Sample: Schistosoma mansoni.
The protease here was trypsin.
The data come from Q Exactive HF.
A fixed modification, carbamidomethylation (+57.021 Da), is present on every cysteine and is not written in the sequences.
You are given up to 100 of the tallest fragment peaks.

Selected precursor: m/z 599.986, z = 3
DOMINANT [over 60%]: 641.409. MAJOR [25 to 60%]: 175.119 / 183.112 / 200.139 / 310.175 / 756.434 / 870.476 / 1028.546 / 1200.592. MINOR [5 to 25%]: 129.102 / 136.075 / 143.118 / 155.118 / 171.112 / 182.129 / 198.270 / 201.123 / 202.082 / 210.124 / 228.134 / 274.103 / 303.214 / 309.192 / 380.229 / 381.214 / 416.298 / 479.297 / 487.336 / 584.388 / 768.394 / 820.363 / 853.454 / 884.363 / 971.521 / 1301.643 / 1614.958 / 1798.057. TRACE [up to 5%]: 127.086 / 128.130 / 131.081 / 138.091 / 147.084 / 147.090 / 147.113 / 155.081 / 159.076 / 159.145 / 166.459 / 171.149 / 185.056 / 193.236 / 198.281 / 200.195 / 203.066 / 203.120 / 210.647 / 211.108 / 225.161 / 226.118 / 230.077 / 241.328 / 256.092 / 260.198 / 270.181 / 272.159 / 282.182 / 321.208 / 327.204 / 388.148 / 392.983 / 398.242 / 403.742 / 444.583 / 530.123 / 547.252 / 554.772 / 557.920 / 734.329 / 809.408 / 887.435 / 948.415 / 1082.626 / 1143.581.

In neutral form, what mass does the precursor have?
1796.936 Da, where the mass equals 3 times (m/z − 1.00728).

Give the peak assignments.
mz,ion
127.086,internal GP-CO
131.081,internal TG-CO
143.118,internal VA-CO
155.081,internal GP
159.076,internal TG
171.112,internal VA
175.119,y(1)
183.112,internal VT-H2O
200.139,a(2)
201.123,internal VT
202.082,internal ND-CO
210.124,b(2)-H2O
211.108,b(2)-NH3
226.118,internal GPA
228.134,b(2)
230.077,internal ND
256.092,internal TGD-H2O
270.181,internal VVA
272.159,internal AVT
274.103,internal TGD
282.182,internal PAL
303.214,y(2)
309.192,b(3)-H2O
310.175,b(3)-NH3
321.208,y(6)++
327.204,b(3)
380.229,b(4)-H2O
381.214,b(4)-NH3
388.148,internal DGTN
398.242,b(4)
416.298,y(3)
479.297,b(5)-H2O
487.336,y(4)
584.388,y(5)
641.409,y(6)
756.434,y(7)
809.408,b(9)-H2O
853.454,y(8)-NH3
870.476,y(8)
971.521,y(9)
1028.546,y(10)
1143.581,y(11)
1200.592,y(12)
1301.643,y(13)

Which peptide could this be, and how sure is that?
QVVAVTGDGTNDGPALKR
Est. probability: 0.99